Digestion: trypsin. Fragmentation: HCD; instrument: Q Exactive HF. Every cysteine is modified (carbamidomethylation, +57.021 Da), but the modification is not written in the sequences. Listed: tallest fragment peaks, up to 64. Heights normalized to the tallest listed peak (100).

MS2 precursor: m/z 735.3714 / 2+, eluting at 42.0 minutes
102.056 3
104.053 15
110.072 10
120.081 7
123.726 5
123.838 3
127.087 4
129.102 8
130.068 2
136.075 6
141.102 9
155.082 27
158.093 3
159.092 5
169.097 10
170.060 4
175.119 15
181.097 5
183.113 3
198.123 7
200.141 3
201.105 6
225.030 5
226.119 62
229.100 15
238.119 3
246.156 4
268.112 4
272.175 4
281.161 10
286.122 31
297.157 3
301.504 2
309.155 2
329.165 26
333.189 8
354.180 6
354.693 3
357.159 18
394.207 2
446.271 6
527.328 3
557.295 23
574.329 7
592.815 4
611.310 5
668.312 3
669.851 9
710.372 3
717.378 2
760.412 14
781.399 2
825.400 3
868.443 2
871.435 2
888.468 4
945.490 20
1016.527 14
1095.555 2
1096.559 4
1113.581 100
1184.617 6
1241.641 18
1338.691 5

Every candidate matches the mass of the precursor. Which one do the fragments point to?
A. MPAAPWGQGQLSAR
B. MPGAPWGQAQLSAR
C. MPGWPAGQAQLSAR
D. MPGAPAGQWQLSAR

The answer is D. Tally of matched b and y ions: 9 for A, 16 for B, 12 for C and 19 for D.

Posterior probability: 99%
Assignments:
* 175.119 = y1
* 246.156 = y2
* 333.189 = y3
* 446.271 = y4
* 574.329 = y5
* 760.412 = y6
* 888.468 = y7
* 945.490 = y8
* 1016.527 = y9
* 1113.581 = y10
* 557.295 = y10++
* 1184.617 = y11
* 592.815 = y11++
* 1241.641 = y12
* 1338.691 = y13
* 669.851 = y13++
* 229.100 = b2
* 286.122 = b3
* 357.159 = b4
* 158.093 = y1-NH3
* 871.435 = y7-NH3
* 1096.559 = y10-NH3
* 268.112 = b3-H2O
* 201.105 = a2
* 329.165 = a4
* 127.087 = int. PG-CO
* 141.102 = int. AP-CO
* 155.082 = int. PG
* 169.097 = int. AP
* 226.119 = int. PGA
* 297.157 = int. GAPA
* 394.207 = int. PGAPA
* 668.312 = int. PAGQWQ
* 104.053 = immonium M
* 159.092 = immonium W